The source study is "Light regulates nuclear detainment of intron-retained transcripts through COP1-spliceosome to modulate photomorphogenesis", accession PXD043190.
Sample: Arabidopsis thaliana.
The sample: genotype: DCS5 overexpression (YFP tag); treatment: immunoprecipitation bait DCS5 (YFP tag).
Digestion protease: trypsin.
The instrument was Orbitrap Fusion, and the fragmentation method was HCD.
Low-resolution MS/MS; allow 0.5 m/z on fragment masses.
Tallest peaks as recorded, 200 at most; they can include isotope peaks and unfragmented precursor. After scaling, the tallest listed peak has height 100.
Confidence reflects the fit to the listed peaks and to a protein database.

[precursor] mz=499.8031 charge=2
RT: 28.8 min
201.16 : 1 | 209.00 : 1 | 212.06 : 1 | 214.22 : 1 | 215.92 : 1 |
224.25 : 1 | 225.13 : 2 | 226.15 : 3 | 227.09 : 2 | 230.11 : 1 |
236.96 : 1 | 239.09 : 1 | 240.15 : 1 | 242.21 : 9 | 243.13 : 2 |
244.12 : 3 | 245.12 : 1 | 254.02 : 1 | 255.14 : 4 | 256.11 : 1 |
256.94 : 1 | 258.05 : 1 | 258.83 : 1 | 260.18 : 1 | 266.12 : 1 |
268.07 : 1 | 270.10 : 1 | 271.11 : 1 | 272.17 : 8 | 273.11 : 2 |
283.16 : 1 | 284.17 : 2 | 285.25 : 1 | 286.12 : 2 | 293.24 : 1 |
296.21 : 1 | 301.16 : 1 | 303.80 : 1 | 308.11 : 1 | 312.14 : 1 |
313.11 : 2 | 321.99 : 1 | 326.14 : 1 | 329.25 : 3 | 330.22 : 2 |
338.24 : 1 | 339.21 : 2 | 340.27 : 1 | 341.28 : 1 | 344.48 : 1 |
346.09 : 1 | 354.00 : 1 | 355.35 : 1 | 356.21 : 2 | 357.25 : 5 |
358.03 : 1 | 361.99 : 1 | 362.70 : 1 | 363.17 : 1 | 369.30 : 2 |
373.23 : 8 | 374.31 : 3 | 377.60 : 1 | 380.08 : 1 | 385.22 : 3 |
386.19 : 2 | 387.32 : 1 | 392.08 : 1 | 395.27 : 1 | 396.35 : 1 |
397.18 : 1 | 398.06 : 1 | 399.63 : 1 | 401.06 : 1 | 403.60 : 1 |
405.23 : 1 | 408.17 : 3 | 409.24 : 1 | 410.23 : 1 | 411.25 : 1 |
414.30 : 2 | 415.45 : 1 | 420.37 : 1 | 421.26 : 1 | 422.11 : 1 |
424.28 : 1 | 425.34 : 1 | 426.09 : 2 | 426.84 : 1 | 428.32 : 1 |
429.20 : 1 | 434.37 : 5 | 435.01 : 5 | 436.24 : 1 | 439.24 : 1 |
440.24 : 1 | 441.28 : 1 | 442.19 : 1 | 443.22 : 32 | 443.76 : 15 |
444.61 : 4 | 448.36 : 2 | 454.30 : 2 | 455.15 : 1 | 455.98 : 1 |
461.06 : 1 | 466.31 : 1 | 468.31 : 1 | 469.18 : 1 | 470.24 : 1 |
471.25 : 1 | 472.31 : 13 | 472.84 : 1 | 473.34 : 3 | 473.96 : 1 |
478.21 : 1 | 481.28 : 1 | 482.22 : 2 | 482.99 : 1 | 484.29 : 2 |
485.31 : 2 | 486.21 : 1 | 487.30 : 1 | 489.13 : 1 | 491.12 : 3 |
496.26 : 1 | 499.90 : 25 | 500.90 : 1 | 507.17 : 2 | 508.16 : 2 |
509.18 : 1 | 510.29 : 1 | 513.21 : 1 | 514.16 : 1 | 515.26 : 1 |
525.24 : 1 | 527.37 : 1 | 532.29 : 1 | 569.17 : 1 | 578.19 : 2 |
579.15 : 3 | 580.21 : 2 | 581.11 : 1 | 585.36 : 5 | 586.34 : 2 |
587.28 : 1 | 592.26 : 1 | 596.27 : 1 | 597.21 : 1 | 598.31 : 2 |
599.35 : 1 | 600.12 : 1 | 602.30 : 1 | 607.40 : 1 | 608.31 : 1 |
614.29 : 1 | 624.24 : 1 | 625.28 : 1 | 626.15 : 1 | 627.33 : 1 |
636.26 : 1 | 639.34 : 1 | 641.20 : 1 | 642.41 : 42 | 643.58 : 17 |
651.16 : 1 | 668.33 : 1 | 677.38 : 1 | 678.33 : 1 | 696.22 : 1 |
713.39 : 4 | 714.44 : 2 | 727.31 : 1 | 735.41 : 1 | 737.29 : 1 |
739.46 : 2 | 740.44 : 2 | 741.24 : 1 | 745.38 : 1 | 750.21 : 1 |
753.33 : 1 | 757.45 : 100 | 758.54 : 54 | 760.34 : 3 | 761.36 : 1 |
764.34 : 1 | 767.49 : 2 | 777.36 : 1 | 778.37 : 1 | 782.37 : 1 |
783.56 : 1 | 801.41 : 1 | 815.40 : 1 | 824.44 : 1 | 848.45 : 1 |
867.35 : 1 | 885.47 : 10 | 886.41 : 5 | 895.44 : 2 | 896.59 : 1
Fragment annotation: 272.17 is y2; 373.23 is y3; 472.31 is y4; 585.36 is y5; 642.41 is y6; 757.45 is y7; 885.47 is y8; 443.22 is y8²⁺; 242.21 is b2; 357.25 is b3; 414.30 is b4; 255.14 is y2-NH3; 356.21 is y3-NH3; 740.44 is y7-NH3; 225.13 is b2-NH3; 339.21 is b3-H2O; 329.25 is a3; 374.31 is y3 M+1; 415.45 is b4 M+1; 586.34 is y5 M+1; 643.58 is y6 M+1; 741.24 is y7-NH3 M+1; 758.54 is y7 M+1; 886.41 is y8 M+1
Candidate: IKDGLVTPR
Reliability: very strong, 99%
Competing matches: none close
Elemental formula: C44H79N13O13
Theoretical neutral mass: 997.5920 Da
Precursor mass error: -0.4 ppm
Explained intensity: 58%
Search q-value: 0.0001
Residues the ladder does not order: P8-R9